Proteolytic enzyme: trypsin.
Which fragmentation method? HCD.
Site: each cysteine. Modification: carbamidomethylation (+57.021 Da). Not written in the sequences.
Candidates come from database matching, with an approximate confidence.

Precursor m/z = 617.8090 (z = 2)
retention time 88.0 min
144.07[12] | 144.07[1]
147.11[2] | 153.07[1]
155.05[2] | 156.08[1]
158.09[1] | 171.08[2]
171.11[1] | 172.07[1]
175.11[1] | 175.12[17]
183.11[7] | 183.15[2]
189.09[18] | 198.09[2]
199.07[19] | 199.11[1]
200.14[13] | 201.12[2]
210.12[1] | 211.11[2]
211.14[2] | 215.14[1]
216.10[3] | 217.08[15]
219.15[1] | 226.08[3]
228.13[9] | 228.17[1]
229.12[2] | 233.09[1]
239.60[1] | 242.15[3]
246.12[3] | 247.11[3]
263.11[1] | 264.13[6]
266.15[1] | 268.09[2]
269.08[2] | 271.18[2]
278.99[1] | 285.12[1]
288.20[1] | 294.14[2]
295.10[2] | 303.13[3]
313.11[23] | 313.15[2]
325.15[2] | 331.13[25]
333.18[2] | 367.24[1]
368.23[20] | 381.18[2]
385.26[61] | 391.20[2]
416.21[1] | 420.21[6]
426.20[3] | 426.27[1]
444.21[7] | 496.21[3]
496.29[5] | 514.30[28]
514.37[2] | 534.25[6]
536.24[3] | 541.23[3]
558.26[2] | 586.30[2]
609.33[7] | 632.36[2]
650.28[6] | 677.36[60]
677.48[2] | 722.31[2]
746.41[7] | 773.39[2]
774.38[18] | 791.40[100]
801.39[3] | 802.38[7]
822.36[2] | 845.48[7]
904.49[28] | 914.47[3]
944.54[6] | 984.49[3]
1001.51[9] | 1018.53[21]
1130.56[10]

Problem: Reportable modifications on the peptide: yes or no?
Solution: No, none.

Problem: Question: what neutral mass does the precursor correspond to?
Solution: The neutral mass is 1233.603 Da, from (m/z − 1.00728) × 2.

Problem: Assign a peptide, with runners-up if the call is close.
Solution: {"DTNLNYEPLR": "99%"}

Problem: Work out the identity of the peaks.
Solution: y1-NH3 = 158.09; y1 = 175.12; internal PL-CO = 183.15; a2 = 189.09; internal TN-H2O = 198.09; b2-H2O = 199.07; internal NL-CO = 200.14; internal PL = 211.14; internal TN = 216.10; b2 = 217.08; internal NL = 228.13; y2-NH3 = 271.18; y2 = 288.20; a3 = 303.13; b3-H2O = 313.11; b3 = 331.13; y3-H2O = 367.24; y3-NH3 = 368.23; y3 = 385.26; internal LNY = 391.20; a4 = 416.21; b4-H2O = 426.20; b4 = 444.21; y4-H2O = 496.29; y4 = 514.30; y5 = 677.36; y6-H2O = 773.39; y6-NH3 = 774.38; y6 = 791.40; y7 = 904.49; y8-NH3 = 1001.51; y8 = 1018.53